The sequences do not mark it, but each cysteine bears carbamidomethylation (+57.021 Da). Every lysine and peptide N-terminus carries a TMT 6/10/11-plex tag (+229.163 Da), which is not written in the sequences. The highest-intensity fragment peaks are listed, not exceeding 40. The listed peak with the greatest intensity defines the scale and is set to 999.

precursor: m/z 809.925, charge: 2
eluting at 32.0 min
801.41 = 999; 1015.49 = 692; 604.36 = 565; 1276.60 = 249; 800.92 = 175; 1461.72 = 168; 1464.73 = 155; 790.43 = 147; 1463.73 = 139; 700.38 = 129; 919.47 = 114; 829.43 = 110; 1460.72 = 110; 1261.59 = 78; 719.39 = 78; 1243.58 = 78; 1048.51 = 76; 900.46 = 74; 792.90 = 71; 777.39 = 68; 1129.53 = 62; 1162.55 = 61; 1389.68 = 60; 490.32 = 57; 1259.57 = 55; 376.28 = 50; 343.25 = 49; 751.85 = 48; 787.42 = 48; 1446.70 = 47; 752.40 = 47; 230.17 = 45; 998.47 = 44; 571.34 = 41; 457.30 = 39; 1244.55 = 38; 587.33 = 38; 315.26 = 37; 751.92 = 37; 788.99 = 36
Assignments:
y1 +K 376.28
y2 +N 490.32
y3 +N 604.36
y4 +D 719.39
y5 +A 790.43
y6 +E 919.47
y7 +E 1048.51
y8 +N 1162.55
y9 +N 1276.60
b1 +I 343.25
b2 +N 457.30
b3 +N 571.34
b4 +E 700.38
b5 +E 829.43
b6 +A 900.46
b7 +D 1015.49
b8 +N 1129.53
b9 +N 1243.58
y3-NH3 587.33
y9-NH3 1259.57
b7-NH3 998.47
a1 315.26
prec-H2O++ 800.92
prec-NH3++ 801.41
intact tag 230.17
Leading candidate: INNEEADNNK [firm]
Modified residues: only the fixed ones
Chemical formula: C61[13C]8H113N17[15N]2O25
Bonds covered: 9 of 9
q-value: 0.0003
Organism: Plasmodium falciparum
Observed mass: 1617.835 Da
Residues the ladder does not order: none

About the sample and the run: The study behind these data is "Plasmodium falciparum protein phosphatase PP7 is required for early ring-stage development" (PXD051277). Organism(s): Plasmodium falciparum 3D7. Enzymatic digestion was performed using trypsin. Instrument: Orbitrap Eclipse (fragmentation by CID).